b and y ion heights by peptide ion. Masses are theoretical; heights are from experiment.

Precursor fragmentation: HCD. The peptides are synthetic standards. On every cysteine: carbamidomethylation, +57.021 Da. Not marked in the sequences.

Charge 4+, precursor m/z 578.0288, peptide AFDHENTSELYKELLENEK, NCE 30
(147.113,38) y1
(219.113,17) b2
(390.198,25) y3
(408.170,15) b7(2+)
(501.777,30) y8(2+)
(519.241,42) y4
(583.309,55) y9(2+)
(632.325,46) y5
(639.851,67) y10(2+)
(659.325,22) y16(3+)
(697.667,73) y17(3+)
(704.372,100) y11(2+)
(714.284,30) b6
(745.409,31) y6
(746.690,63) y18(3+)
(747.888,57) y12(2+)
(782.849,14) b13(2+)
(839.391,15) b14(2+)
(874.452,59) y7
(919.955,17) y15(2+)
(1002.547,25) y8
(1165.610,14) y9

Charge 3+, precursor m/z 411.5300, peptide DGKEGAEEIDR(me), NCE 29
(173.056,3) b2
(189.135,75) y1
(209.126,12) y3(2+)
(304.162,97) y2
(417.246,100) y3
(430.193,4) b4
(487.215,12) b5
(546.288,91) y4
(675.331,23) y5
(687.294,18) b7
(803.389,3) y7
(816.337,4) b8
(932.432,3) y8

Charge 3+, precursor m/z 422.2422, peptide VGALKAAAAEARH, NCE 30
(156.077,14) y1
(157.097,20) b2
(192.111,4) y3(2+)
(228.134,14) b3
(256.632,4) y4(2+)
(292.151,12) y5(2+)
(312.178,5) y2
(327.670,5) y6(2+)
(341.218,4) b4
(363.188,3) y7(2+)
(383.215,36) y3
(398.707,3) y8(2+)
(462.754,31) y9(2+)
(512.258,34) y4
(519.296,12) y10(2+)
(540.350,4) b6
(554.815,13) y11(2+)
(583.325,100) y12(2+)
(611.388,8) b7
(654.332,24) y6
(682.425,11) b8
(725.369,37) y7
(753.462,3) b9
(796.406,56) y8
(882.504,2) b10
(924.501,9) y9

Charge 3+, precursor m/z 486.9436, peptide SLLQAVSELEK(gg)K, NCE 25
(147.113,14) y1
(201.123,68) b2
(314.207,14) b3
(316.192,9) y4(2+)
(380.714,10) y5(2+)
(389.251,30) y2
(424.230,21) y6(2+)
(442.266,7) b4
(473.764,8) y7(2+)
(509.282,13) y8(2+)
(513.303,25) b5
(518.293,38) y3
(573.312,23) y9(2+)
(629.854,100) y10(2+)
(631.377,40) y4
(686.396,4) y11(2+)
(699.404,2) b7
(760.420,21) y5
(828.446,4) b8
(847.452,64) y6
(946.520,14) y7
(1017.557,32) y8

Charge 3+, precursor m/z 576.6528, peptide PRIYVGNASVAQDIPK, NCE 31
(147.113,16) y1
(244.166,94) y2
(254.161,5) b2
(265.658,4) b4(2+)
(300.671,1) y5(2+)
(315.192,2) b5(2+)
(336.190,5) y6(2+)
(343.703,3) b6(2+)
(357.250,12) y3
(367.245,3) b3
(385.724,6) y7(2+)
(400.724,41) b7(2+)
(436.243,27) b8(2+)
(472.277,12) y4
(479.759,10) b9(2+)
(529.293,2) b10(2+)
(530.309,20) b4
(564.812,2) b11(2+)
(600.335,24) y5
(628.841,1) b12(2+)
(629.377,22) b5
(671.372,100) y6
(681.357,1) y13(2+)
(686.398,32) b6
(770.441,37) y7
(800.441,47) b7
(857.473,37) y8
(871.478,16) b8
(928.510,6) y9
(958.510,14) b9
(1057.579,4) b10
(1099.574,1) y11
(1128.616,1) b11
(1371.702,1) b13

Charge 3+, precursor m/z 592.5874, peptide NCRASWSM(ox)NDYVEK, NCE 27
(147.113,27) y1
(275.081,6) b2
(276.155,37) y2
(375.224,18) y3
(388.169,17) b6(2+)
(431.182,5) b3
(431.685,7) b7(2+)
(457.700,10) y7(2+)
(501.216,38) y8(2+)
(502.219,18) b4
(538.287,40) y4
(589.251,72) b5
(594.255,6) y9(2+)
(619.737,6) b10(2+)
(653.314,26) y5
(751.341,40) y12(2+)
(767.357,100) y6
(775.330,78) b6
(831.356,21) y13(2+)
(862.362,22) b7
(914.392,50) y7
(1001.424,57) y8

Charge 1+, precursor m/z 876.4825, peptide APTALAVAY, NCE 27
(169.097,2) b2
(253.118,3) y2
(270.145,19) b3
(341.182,25) b4
(352.187,1) y3
(454.266,61) b5
(525.303,100) b6
(536.308,1) y5
(624.372,73) b7
(695.409,26) b8